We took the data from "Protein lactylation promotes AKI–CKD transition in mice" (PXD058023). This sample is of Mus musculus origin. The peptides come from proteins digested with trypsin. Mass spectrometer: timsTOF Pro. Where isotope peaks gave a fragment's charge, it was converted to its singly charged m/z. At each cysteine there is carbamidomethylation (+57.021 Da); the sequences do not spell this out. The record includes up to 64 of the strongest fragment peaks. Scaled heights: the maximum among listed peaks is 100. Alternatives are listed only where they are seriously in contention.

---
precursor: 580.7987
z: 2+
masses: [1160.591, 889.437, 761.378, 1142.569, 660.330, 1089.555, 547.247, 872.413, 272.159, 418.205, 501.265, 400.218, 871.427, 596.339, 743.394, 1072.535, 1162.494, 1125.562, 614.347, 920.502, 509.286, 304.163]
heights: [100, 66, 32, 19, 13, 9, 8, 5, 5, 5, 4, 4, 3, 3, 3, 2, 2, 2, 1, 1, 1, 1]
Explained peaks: 304.163 -> y2, 418.205 -> y3, 547.247 -> y4, 660.330 -> y5, 761.378 -> y6, 889.437 -> y7, 1089.555 -> y8, 272.159 -> b2, 400.218 -> b3, 501.265 -> b4, 614.347 -> b5, 743.394 -> b6, 871.427 -> y7-H2O, 872.413 -> y7-NH3, 1072.535 -> y8-NH3, 596.339 -> b5-H2O, 1160.591 -> prec
Call: AK[Lactyl]QTLENER (confidence 0.90)
PTMs: lactylation on K2 | Precursor error: -0.4 ppm | Matched intensity: 92% | Bonds covered: 7 of 8 | Protein: Myosin-9 (Myh9, Q8VDD5) | Taxon: Mus musculus | Neutral mass: 1159.583 Da